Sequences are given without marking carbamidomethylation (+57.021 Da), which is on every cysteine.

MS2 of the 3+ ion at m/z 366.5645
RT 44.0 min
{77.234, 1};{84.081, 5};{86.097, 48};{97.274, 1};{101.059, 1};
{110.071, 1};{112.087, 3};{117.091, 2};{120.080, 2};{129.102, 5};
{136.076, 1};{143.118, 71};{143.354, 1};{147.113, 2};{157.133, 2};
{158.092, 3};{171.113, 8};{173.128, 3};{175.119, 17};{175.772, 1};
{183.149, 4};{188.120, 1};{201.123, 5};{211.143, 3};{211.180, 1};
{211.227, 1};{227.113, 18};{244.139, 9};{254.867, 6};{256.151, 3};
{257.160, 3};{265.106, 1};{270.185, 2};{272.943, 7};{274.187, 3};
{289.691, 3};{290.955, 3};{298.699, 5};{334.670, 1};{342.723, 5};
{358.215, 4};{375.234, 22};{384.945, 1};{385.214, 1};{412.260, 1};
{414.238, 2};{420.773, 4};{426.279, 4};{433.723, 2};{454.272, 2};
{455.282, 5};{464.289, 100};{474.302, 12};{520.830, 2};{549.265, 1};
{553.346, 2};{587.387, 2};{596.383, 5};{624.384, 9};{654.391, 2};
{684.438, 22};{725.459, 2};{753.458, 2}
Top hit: GLSRPIVTVR
Match probability: 0.99
Modifications: none
Chemical formula: C48H88N16O13
Theoretical neutral mass: 1096.6717 Da
Error: -0.0 ppm
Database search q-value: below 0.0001
From protein: ABC transmembrane type-1 domain-containing protein (BATR1942_03355, A0ABN3Z777)
Location: 211-220
Species: Bacillus atrophaeus
Fragment ions: {"y1": 175.12, "y2": 274.19, "y3": 375.23, "y3^2": 188.12, "y4": 474.30, "y5": 587.39, "y6": 684.44, "y6^2": 342.72, "y7^2": 420.77, "y8^2": 464.29, "y9^2": 520.83, "b2": 171.11, "b5^2": 256.15, "b6": 624.38, "y1-NH3": 158.09, "y2-NH3": 257.16, "y7-NH3^2": 412.26, "y8-H2O^2": 455.28, "a2": 143.12, "a6": 596.38, "LS-CO internal": 173.13, "PI-CO internal": 183.15, "LS internal": 201.12, "PI internal": 211.14, "SR internal": 244.14, "imm L/I": 86.10, "imm R-NH3": 112.09}

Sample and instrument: Source species: Bacillus atrophaeus ATCC 9372. Recorded for this sample: strain: ATCC 9372; material: spores; extract: SDS-PAGE single band, trypsin digest. The protein sample was treated with trypsin for digestion. The spectra were recorded on Q Exactive HF.